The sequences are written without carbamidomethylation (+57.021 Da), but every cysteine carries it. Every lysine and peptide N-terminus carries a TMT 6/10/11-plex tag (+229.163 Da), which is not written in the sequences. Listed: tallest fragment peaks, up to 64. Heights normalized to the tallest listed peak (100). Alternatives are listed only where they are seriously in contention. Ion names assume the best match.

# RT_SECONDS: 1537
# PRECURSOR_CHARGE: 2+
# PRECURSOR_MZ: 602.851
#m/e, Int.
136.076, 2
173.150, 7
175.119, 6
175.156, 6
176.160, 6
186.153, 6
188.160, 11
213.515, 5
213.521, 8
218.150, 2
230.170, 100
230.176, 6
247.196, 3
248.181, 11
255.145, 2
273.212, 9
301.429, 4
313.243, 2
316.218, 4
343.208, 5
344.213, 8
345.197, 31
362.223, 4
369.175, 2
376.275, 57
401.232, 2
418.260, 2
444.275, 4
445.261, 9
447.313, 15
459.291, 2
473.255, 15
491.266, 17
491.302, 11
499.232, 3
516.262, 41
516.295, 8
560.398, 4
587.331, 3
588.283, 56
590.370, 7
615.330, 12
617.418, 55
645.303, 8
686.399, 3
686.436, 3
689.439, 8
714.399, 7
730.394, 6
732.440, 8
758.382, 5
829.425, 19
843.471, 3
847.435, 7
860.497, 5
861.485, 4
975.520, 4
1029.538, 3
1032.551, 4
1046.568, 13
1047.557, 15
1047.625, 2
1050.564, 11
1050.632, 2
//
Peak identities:
ion	m/z
y1 +K	376.275
y2 +D	491.302
y3 +V	590.370
y4 +V	689.439
y6 +GD	861.485
b1 +N	344.213
b2 +G	401.232
b3 +D	516.262
b4 +V	615.330
b5 +V	714.399
b6 +D	829.425
y6-H2O	843.471
b3-NH3	499.232
a1	316.218
a4	587.331
a5	686.399
whole tag	230.170
Candidate peptides:
1. NGDVVDK, probability 99%
PTMs: only the fixed ones
Calculated monoisotopic mass: 1203.6865 Da
Explained intensity: 41%
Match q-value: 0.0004
Precursor neutral mass: 1203.687 Da

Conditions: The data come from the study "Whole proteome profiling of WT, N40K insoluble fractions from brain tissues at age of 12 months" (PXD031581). The sample derives from Mus musculus. Recorded for this sample: run type: fraction series; material: hippocampus; time: 12 months of age; extract: RIPA-insoluble fraction (8 M urea, 2% SDS); tmt mix: wild type and N40K transgenic; fraction: 28. Cleavage enzyme: trypsin. Which instrument and fragmentation? Q Exactive HF and HCD.